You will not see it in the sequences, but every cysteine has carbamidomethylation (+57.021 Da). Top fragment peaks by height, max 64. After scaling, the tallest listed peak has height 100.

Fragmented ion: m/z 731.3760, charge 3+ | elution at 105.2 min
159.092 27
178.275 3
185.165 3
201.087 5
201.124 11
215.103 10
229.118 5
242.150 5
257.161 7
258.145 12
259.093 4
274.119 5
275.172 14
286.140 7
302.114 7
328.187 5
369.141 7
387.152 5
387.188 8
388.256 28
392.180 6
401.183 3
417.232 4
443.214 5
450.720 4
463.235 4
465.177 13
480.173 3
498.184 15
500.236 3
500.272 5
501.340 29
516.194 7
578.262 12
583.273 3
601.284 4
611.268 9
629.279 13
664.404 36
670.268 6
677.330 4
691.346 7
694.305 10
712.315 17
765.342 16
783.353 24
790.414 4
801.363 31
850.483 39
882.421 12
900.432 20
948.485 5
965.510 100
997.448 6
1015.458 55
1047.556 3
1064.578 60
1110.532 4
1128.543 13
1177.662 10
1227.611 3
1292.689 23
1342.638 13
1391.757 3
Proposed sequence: EGAEELTAVDIVDWYLLQK
ID confidence: 99%
Competing matches: none
Monoisotopic mass: 2191.1049 Da
Protein match: DNA replication licensing factor MCM6 (MCM6, P53091)
Location: 926-944
Species: Saccharomyces cerevisiae
Order taken from the database: E1-E4, T7-A8, Q18-K19
Labelled peaks:
275.172,y2
388.256,y3
501.340,y4
664.404,y5
850.483,y6
965.510,y7
1064.578,y8
1177.662,y9
1292.689,y10
1391.757,y11
387.152,b4
516.194,b5
629.279,b6
801.363,b8
900.432,b9
1015.458,b10
1128.543,b11
1227.611,b12
1342.638,b13
257.161,y2-H2O
258.145,y2-NH3
417.232,y6-NH3++
948.485,y7-NH3
1047.556,y8-NH3
369.141,b4-H2O
498.184,b5-H2O
611.268,b6-H2O
712.315,b7-H2O
783.353,b8-H2O
882.421,b9-H2O
997.448,b10-H2O
1110.532,b11-H2O
601.284,a6
201.087,int AE
201.124,int DI-CO
215.103,int VD
229.118,int DI
242.150,int LQ
259.093,int EE
274.119,int DW-CO
286.140,int AVD
302.114,int DW
328.187,int VDI
387.188,int TAVD
401.183,int VDW
443.214,int AEEL
463.235,int WYL
465.177,int DWY
578.262,int DWYL
159.092,Imm-W

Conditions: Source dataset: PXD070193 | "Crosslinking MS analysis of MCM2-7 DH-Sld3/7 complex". The sample derives from Saccharomyces cerevisiae. Recorded for this sample: run type: fraction series; material: purified MCM2-7 double hexamer-Sld3/Sld7 protein complex; treatment: BS3 crosslinking; dose: 5 mM BS3; extract: tryptic peptides, size exclusion enriched crosslinked peptides; fraction: SEC fraction 8. Proteins were digested with trypsin. Which instrument? Orbitrap Fusion Lumos.